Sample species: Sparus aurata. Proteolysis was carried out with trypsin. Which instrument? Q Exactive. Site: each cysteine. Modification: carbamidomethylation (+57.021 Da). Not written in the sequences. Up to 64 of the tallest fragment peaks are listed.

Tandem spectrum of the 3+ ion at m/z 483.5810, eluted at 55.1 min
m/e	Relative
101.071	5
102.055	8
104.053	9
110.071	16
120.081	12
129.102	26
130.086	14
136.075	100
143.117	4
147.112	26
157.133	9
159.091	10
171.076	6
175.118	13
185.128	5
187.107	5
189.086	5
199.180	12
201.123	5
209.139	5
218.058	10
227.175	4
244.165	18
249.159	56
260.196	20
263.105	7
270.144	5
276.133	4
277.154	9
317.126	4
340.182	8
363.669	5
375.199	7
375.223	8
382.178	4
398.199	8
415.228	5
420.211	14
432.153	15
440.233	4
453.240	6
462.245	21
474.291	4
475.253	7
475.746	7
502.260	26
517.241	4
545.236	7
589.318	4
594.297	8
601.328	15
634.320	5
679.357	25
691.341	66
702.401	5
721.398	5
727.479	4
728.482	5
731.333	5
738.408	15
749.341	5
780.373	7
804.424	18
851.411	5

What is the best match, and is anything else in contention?
QFVTSADVVSGNPK
Confidence in the match: 0.90

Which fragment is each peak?
147.112: y1; 244.165: y2; 415.228: y4; 502.260: y5; 601.328: y6; 276.133: b2; 375.199: b3; 634.320: b6; 749.341: b7; 129.102: y1-H2O; 130.086: y1-NH3; 398.199: y4-NH3; 731.333: b7-H2O; 101.071: a1; 120.081: imm. F

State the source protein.
Plastin-3 (PLS3, A0A671X3I5), residues 350 to 363.

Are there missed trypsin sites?
Zero.

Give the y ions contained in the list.
y1, y2, y4, y5 and y6.